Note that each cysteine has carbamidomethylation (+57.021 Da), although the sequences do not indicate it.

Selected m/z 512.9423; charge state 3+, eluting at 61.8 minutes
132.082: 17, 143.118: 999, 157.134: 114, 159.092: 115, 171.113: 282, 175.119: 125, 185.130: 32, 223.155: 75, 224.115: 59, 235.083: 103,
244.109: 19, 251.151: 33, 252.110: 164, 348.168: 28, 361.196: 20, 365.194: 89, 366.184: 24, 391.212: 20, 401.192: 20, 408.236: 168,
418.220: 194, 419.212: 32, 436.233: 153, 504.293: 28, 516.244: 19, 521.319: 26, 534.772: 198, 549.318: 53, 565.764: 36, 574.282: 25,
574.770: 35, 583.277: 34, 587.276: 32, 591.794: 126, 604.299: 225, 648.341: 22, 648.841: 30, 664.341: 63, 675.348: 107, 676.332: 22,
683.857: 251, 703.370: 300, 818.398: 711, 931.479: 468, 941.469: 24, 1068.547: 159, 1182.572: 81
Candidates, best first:
1. AVALNHIDVWGWR, probability 99%
Modifications: none; Molecular formula: C72H105N21O17; Share of listed intensity explained: 88%; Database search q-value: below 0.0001; From protein: Alcohol dehydrogenase, zinc-containing (BruAb1_0864, Q57DQ4); Location: 34-46; Protein's organism: Brucella abortus; Order not fixed by the main ion series: A1-V2
Peak labels:
a2 143.12
y6 818.40
y7 931.48
y5 703.37
b2 171.11
y11^2+ 683.86
y4 604.30
y8^2+ 534.77
y3 418.22
int NH 252.11
y8 1068.55
int ALNH 436.23
y9^2+ 591.79
y1 175.12
imm W 159.09
int AL-CO 157.13
y11-NH3^2+ 675.35
int LNH 365.19
y9 1182.57
int HI-CO 223.16
int NH-CO 224.12
y9-NH3^2+ 583.28
int HI 251.15
y4-NH3 587.28
int AL 185.13
y10^2+ M+1 648.84
y10^2+ 648.34
y3-NH3 401.19
y2 361.20
int WG 244.11

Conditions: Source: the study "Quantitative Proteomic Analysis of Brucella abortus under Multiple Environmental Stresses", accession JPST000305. Organism: Brucella abortus. The sample: strain: 104-M; material: cells. Digestion: trypsin. MS instrument: Q Exactive.